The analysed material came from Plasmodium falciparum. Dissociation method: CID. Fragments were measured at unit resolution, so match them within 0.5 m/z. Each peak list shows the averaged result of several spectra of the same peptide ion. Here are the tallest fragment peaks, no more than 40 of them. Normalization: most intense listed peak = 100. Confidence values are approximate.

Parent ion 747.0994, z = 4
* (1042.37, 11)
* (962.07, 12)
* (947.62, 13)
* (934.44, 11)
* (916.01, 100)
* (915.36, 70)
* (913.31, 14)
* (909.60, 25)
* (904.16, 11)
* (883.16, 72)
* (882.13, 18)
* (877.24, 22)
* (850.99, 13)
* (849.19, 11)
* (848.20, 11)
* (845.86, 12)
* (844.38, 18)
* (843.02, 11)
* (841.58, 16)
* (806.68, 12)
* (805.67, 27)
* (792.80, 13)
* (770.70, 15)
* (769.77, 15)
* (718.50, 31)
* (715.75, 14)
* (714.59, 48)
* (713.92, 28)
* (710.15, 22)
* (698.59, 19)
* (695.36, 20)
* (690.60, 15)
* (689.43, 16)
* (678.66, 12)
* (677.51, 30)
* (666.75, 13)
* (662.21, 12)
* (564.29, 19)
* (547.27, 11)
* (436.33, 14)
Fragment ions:
| m/z | ion |
|---|---|
| 436.33 | y3+ |
| 564.29 | y4+ |
| 677.51 | y5+ |
| 805.67 | y6+ |
| 934.44 | y7+ |
| 844.38 | y20+++ |
| 882.13 | y21+++ |
| 962.07 | b16++ |
| 883.16 | y22-H3PO4+++ |
| 913.31 | b16-H3PO4++ |
| 1042.37 | b18-H3PO4++ |
| 678.66 | y5+ M+1 |
| 806.68 | y6+ M+1 |
Sequence: LQTLDKES[+79.9663]DKAKENLEEEQIQC[+57.0215]EK
Assignment confidence: 65%
Next best: LQT[+79.9663]LDKESDKAKENLEEEQIQC[+57.0215]EK (prob. 35%)